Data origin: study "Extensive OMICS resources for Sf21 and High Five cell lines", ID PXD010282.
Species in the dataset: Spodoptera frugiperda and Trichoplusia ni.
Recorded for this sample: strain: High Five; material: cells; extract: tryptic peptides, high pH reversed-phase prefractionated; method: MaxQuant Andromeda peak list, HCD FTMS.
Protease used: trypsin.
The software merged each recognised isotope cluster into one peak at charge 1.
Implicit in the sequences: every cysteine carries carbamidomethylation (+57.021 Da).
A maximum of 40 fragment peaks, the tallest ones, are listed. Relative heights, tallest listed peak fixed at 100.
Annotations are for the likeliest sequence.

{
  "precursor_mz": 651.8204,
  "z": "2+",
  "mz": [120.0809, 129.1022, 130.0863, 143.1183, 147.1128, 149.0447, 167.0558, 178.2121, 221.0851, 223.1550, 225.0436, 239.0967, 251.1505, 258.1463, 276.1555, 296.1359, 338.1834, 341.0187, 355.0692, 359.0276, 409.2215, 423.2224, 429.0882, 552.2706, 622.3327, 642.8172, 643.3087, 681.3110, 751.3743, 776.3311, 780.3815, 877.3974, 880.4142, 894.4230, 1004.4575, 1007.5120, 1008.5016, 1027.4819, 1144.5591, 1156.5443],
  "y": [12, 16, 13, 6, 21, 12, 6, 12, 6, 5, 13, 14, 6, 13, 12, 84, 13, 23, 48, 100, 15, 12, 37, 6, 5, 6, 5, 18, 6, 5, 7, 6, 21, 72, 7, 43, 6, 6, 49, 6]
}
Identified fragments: 147.11 -> y1, 276.16 -> y2, 423.22 -> y3, 552.27 -> y4, 681.31 -> y5, 780.38 -> y6, 894.42 -> y7, 1007.51 -> y8, 1144.56 -> y9, 296.14 -> b3, 409.22 -> b4, 622.33 -> b6, 751.37 -> b7, 880.41 -> b8, 1027.48 -> b9, 1156.54 -> b10, 129.10 -> y1-H2O, 130.09 -> y1-NH3, 258.15 -> y2-H2O, 877.40 -> y7-NH3, 642.82 -> parent-H2O++, 643.31 -> parent-NH3++, 223.16 -> internal HI-CO, 251.15 -> internal HI, 120.08 -> Imm-F
Top candidate: TGHINVEEFEK
Match confidence: confident
Chemical formula: C57H87N15O20
Precursor mass error: +0.8 ppm
Backbone bonds with an ion: 9 of 10
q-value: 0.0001
Protein: Peflin isoform X1 (LOC113504495, A0A7E5WR39)
Precursor neutral mass: 1301.626 Da